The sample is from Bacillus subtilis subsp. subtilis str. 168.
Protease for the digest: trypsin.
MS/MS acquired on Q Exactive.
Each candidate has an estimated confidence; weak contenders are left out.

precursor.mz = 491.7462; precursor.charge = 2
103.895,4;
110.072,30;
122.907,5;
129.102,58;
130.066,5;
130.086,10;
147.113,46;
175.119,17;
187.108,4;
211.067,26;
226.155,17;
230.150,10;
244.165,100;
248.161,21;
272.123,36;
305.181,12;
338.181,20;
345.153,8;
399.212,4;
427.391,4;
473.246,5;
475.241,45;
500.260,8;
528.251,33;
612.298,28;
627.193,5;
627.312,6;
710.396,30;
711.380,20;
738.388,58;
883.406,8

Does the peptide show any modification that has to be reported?
No reportable modification.

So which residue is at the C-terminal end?
R (arginine).

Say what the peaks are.
175.12,y1 +R
338.18,y2 +Y
475.24,y3 +H
612.30,y4 +H
883.41,y7 +GDV
272.12,b3 +VGD
129.10,a2
110.07,Imm-H

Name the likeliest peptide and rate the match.
1. VGDVHHYR (high)